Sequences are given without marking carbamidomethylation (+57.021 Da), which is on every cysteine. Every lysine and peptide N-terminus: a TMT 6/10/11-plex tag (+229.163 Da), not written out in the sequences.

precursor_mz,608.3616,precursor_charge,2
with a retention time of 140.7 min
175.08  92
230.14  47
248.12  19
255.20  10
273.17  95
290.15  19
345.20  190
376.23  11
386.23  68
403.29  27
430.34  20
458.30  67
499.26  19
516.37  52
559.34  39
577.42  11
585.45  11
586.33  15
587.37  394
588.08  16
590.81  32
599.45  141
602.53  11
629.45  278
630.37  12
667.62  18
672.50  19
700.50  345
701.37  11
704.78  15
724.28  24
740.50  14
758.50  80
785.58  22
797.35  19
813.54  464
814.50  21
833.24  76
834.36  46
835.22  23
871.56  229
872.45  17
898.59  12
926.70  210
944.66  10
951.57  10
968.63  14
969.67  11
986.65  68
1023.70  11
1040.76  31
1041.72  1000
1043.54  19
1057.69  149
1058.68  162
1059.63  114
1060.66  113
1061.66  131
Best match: DLELLLDR, 99%
Mods: only the fixed ones; Molecular formula: C51[13C]4H95N12[15N]O17; Theoretical neutral mass: 1214.7073 Da; Precursor error: +1.1 ppm; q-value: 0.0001; Precursor neutral mass: 1214.709 Da
Matched peaks: 175.08 = y1 | 273.17 = y2-NH3 | 290.15 = y2 | 345.20 = b1 | 386.23 = y3-NH3 | 403.29 = y3 | 430.34 = a2 | 458.30 = b2 | 516.37 = y4 | 559.34 = a3 | 587.37 = b3 | 599.45 = p-H2O^2 | 629.45 = y5 | 630.37 = y5 13C | 700.50 = b4 | 701.37 = b4 13C | 758.50 = y6 | 785.58 = a5 | 813.54 = b5 | 814.50 = b5 13C | 871.56 = y7 | 872.45 = y7 13C | 926.70 = b6 | 1041.72 = b7

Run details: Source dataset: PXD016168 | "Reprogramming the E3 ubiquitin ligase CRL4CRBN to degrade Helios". The sample derives from Homo sapiens. Recorded for this sample: run type: fraction series; strain: Jurkat; material: cells; health: T-cell acute lymphoblastic leukemia cell line; time: 4 hours; tmt channels: vehicle (DMSO) x3, ALV1 1 µM, ALV2 1 µM; fraction: 11. The proteins underwent trypsin digestion. Acquired on Orbitrap Fusion Lumos with CID. Fragment masses are of low resolution, good to about 0.5 m/z.